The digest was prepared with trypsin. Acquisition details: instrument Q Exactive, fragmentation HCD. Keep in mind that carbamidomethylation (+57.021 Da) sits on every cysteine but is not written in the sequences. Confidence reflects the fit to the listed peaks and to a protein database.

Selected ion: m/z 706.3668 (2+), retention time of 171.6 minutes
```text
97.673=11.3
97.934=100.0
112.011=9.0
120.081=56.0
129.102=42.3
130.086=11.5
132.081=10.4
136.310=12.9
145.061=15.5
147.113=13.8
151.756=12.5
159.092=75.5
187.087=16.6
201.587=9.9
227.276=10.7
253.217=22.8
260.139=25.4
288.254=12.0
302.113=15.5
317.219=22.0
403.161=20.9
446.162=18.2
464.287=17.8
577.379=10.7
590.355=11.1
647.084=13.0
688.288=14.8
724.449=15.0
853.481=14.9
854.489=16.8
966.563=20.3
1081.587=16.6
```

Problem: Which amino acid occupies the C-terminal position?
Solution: Lysine [K].

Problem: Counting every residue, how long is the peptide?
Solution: It contains 11 residues.

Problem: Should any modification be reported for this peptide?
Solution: Yes. Reportable: carbamylation on the N-terminus.

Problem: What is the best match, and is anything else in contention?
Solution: [Carbamyl]-TWDLEFLFGIK (0.90)

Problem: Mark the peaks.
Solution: 147.113 y1, 317.219 y3, 464.287 y4, 577.379 y5, 724.449 y6, 853.481 y7, 966.563 y8, 1081.587 y9, 145.061 b1, 446.162 b3, 688.288 b5, 129.102 y1-H2O, 130.086 y1-NH3, 302.113 int WD, 120.081 immonium F, 159.092 immonium W

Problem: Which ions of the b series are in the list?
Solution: b1, b3 and b5.

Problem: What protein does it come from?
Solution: Vitellogenin (NEMVEDRAFT_v1g205229, A7S177), residues 1193 to 1203.

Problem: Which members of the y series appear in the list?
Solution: y1, y3, y4, y5, y6, y7, y8 and y9.

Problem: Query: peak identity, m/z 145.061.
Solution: You are looking at b1 at m/z 145.061, which corresponds to the first residue (T), charge 1+.